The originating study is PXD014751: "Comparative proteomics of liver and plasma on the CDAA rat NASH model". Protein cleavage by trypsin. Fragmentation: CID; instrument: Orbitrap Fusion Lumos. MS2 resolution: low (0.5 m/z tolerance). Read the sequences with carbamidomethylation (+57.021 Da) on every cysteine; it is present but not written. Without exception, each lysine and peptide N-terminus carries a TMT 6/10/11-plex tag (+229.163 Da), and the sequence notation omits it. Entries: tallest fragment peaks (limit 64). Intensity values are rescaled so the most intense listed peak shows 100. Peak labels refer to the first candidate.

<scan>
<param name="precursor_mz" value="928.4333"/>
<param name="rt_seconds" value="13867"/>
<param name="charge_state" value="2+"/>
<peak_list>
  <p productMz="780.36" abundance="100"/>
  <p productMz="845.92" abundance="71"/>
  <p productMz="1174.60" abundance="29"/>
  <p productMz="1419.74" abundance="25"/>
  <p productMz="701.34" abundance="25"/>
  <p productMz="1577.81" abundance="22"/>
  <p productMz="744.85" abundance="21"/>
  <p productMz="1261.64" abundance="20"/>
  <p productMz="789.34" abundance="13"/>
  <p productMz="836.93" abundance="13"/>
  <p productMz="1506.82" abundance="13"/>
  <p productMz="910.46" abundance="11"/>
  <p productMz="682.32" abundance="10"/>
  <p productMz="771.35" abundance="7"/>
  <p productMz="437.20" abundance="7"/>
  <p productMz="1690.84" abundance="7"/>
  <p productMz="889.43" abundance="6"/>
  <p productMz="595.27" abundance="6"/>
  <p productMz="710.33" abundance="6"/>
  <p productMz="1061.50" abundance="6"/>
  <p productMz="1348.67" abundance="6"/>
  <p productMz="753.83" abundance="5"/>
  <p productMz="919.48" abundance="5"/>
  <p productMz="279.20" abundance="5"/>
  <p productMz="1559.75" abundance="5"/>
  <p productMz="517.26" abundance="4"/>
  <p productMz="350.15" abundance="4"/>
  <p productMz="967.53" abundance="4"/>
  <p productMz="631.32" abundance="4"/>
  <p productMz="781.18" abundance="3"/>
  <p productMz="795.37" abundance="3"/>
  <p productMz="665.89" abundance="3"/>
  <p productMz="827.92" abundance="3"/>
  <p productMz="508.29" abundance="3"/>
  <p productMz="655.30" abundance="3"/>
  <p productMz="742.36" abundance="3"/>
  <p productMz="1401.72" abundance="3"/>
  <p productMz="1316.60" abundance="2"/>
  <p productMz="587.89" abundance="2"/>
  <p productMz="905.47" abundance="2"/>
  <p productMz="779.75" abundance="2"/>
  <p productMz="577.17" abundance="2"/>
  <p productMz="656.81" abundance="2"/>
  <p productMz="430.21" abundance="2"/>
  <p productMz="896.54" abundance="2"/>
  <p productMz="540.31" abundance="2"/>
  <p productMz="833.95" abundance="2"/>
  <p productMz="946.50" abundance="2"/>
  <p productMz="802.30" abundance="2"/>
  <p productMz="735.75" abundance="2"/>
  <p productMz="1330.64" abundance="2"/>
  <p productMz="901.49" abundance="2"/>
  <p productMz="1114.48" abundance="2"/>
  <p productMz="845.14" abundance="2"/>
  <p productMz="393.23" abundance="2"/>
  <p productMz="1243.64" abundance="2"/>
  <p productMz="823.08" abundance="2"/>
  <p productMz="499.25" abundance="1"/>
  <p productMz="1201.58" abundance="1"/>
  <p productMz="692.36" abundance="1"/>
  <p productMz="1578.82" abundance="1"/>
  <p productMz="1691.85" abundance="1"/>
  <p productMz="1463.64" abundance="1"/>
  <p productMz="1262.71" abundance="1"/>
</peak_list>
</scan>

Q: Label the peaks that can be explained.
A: 279.20 = y2 +IM(ox), 350.15 = y3 +A, 437.20 = y4 +S, 508.29 = y5 +A, 595.27 = y6 +S, 682.32 = y7 +S, 795.37 = y8 +L, 910.46 = y9 +D, 967.53 = y10 +G, 1316.60 = y13 +DSF, 393.23 = b1 +Y, 540.31 = b2 +F, 655.30 = b3 +D, 742.36 = b4 +S, 889.43 = b5 +F, 946.50 = b6 +G, 1061.50 = b7 +D, 1174.60 = b8 +L, 1261.64 = b9 +S, 1348.67 = b10 +S, 1419.74 = b11 +A, 1506.82 = b12 +S, 1577.81 = b13 +A, 1690.84 = b14 +I, 1243.64 = b9-H2O, 1330.64 = b10-H2O, 1401.72 = b11-H2O, 1559.75 = b13-H2O, 919.48 = p-H2O^2+, 1262.71 = b9 M+1, 1578.82 = b13 M+1, 1691.85 = b14 M+1

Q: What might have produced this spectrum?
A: YFDSFGDLSSASAIM(ox)
P(correct): 99%
Competing matches: none close